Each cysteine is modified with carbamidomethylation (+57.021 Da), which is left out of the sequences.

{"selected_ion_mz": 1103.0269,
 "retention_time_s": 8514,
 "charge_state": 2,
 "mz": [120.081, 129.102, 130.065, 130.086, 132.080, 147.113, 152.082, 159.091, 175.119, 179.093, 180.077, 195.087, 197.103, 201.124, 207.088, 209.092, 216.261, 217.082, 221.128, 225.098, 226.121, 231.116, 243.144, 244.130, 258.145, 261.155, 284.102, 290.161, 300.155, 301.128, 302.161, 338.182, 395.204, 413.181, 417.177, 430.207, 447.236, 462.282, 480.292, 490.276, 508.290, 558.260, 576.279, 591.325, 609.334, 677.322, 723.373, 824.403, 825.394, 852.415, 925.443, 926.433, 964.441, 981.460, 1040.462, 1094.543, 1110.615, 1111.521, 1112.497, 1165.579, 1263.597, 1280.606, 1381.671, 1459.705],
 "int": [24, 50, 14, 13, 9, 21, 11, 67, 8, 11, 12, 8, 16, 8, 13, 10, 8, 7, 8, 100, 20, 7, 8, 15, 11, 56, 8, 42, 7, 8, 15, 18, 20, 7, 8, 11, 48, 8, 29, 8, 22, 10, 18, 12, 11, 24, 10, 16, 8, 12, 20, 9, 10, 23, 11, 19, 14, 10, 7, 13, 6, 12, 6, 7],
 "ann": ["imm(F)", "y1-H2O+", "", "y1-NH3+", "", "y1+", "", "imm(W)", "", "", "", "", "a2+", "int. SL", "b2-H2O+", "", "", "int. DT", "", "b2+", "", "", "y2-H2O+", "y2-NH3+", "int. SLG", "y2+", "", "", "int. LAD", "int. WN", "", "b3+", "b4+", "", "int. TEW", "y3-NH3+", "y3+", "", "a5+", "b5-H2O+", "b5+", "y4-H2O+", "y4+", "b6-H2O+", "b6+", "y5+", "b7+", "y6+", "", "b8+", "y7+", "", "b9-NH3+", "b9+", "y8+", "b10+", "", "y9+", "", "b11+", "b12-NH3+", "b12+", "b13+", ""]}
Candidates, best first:
  HSLGLTNEELADTFTEWNK [confident]
Cleavages seen: 17 of 18
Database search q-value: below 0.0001
Protein: 6-phosphogluconate dehydrogenase, decarboxylating (gnd, B4ESZ4)
Position in protein: 205-223
Organism: Proteus mirabilis
Neutral mass: 2204.039 Da
Residues whose order the peaks leave open: H1-S2

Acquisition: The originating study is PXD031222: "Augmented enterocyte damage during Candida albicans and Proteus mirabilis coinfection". The study covers Candida albicans and Proteus mirabilis HI4320. Conditions of this sample: strain: HI4320; medium: KBM cell culture medium; treatment: none (unconditioned medium); time: 5 h. The peptides result from digestion with trypsin. Spectrometer: Q Exactive HF.